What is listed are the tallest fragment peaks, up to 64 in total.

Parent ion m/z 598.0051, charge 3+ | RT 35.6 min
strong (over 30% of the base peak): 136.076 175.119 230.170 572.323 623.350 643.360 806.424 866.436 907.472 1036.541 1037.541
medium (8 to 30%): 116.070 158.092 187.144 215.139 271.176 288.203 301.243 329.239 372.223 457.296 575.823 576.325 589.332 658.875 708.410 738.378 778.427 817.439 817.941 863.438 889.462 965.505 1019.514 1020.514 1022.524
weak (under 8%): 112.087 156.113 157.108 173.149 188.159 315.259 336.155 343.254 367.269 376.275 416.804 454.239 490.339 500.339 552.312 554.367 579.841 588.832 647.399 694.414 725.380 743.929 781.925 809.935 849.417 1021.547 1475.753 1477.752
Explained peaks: Imm-R-NH3 at 112.087; y1-H2O at 157.108; y1-NH3 at 158.092; y1 at 175.119; cleaved tag at 230.170; a1 at 315.259; b1 at 343.254; b6++ at 579.841; b8++ at 658.875; b9++ at 708.410; y11++ at 725.380; b10++ at 743.929
Proposed sequence: [TMT6plex]-LAEK[TMT6plex]EETGVAMR
Posterior probability: 90%
PTMs: a TMT 6/10/11-plex tag on the N-terminus and a TMT 6/10/11-plex tag on K4; Theoretical neutral mass: 1790.9966 Da; Mass error: -1.8 ppm; Matched intensity: 22%; Bond coverage: 6 of 11; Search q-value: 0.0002; Residues whose order the peaks leave open: A2-E6, T7-G8
Further peaks fit a co-eluting peptide: [TMT6plex]-VQDAYTLR, charge 2, m/z 597.84; its peaks: y2 at 288.203; b2 at 457.296; y4 at 552.312; b3 at 572.323; y5 at 623.350; b4 at 643.360; y6 at 738.378; b5 at 806.424; y7 at 866.436; b6 at 907.472

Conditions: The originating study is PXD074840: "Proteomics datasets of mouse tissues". The origin of the sample is Mus musculus. Tissue-resolved proteome and N-glycoproteome atlas of adult male and female C57BL/6N mice across many tissues. Each tissue was analysed as a TMT 11-plex set of five males and five females plus a pooled reference. Experimental condition: strain: C57BL/6N; sex: male and female mixed in TMT set. The protease here was trypsin. Instrument and fragmentation method: Orbitrap Exploris 240, HCD.